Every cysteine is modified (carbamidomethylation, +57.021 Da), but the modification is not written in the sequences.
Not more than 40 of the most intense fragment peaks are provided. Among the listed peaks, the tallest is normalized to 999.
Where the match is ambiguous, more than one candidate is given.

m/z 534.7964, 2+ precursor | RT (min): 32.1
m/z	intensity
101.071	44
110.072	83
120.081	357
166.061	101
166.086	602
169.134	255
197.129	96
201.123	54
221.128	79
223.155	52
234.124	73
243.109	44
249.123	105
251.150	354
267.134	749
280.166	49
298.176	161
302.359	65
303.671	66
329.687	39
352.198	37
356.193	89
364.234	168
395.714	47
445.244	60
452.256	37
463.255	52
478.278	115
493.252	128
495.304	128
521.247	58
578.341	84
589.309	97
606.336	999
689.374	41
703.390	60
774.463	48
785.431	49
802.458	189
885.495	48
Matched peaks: y1 +F 166.086; y2 +T 267.134; y4 +PV 463.255; b2 +IH 251.150; b3 +L 364.234; b4 +N 478.278; b5 +Q 606.336; b5²⁺ 303.671; b6 +P 703.390; b6²⁺ 352.198; b7 +V 802.458; b8²⁺ +T 452.256; y2-H2O 249.123; y4-H2O 445.244; b5-NH3 589.309; b7-NH3 785.431; b8-H2O 885.495; a2 223.155; a5 578.341; a7 774.463; internal PV-CO 169.134; internal PV 197.129; internal VT 201.123; internal NQ 243.109; internal PVT-H2O 280.166; internal PVT 298.176; internal LNQ 356.193; internal HLNQ 493.252; immonium Q 101.071; immonium H 110.072; immonium F 120.081
Peptide candidates:
1. IHLNQPVTF (confidence 99%)
Calculated mass: 1067.5764 Da
Mass error: +1.7 ppm
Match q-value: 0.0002
Stretches of unproven order: I1-H2

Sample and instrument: Sample species: Legionella pneumophila. Proteins were digested with trypsin. Mass spectrometer: Q Exactive. Fragmentation method: HCD.